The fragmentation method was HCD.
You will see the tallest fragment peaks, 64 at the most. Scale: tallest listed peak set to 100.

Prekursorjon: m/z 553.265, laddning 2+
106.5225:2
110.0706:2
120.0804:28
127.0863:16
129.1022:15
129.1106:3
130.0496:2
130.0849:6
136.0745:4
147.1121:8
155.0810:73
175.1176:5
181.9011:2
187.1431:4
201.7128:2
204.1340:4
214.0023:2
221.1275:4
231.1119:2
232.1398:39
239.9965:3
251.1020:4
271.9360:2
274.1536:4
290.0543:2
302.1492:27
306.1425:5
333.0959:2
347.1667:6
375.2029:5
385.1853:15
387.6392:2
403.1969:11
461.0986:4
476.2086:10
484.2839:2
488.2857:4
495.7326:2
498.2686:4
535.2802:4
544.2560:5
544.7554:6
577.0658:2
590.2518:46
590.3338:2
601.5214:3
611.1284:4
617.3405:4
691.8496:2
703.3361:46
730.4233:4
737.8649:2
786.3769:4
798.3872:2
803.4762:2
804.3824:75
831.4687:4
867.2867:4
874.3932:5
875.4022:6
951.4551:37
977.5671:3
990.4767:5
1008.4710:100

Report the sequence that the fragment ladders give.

The precursor is at m/z 553.265, its charge is 2+, and its neutral mass is 1104.515 Da.

Reading from the C-terminal end, the y series starts at water plus a proton (19.018):
y1 175.1176: +156.0998 = R
y2 232.1398: +57.0222 = G
y3 347.1667: +115.0269 = D
y4 476.2086: +129.0419 = E
y5 590.2518: +114.0432 = N
y6 703.3361: +113.0843 = L/I
y7 804.3824: +101.0463 = T
y8 951.4551: +147.0727 = F
y9 1008.4710: +57.0159 = G
Whole peptide (MH+) minus the last y ion: 97.05 = P

b ladder from the N-terminus, baseline proton = 1.007:
b2 155.0810: +154.0737 = a gap (could be G + P, in either order)
b3 302.1492: +147.0682 = F
b4 403.1969: +101.0477 = T
b ion 874.3932: +471.1963 = a stretch that the mass alone does not identify
Last b ion to MH+ minus water: 213.12 = a gap (could be G + R, or N + V, in either order)

Matched peptide: PGFTLNEDGR. Calculated mass: 1104.520 Da. Note that the steps do not separate L from I.

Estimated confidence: 99%
Peak annotations: 120.0804 -> F immonium | 127.0863 -> a2 | 155.0810 -> b2 | 175.1176 -> y1 | 232.1398 -> y2 | 274.1536 -> a3 | 302.1492 -> b3 | 306.1425 -> internal-GFT | 347.1667 -> y3 | 375.2029 -> a4 | 385.1853 -> b4-H2O | 403.1969 -> b4 | 476.2086 -> y4 | 495.7326 -> y9-H2O(2+) | 498.2686 -> b5-H2O | 544.2560 -> prec-H2O(2+) | 544.7554 -> prec-NH3(2+) | 590.2518 -> y5 | 703.3361 -> y6 | 786.3769 -> y7-H2O | 804.3824 -> y7 | 874.3932 -> b8 | 951.4551 -> y8 | 1008.4710 -> y9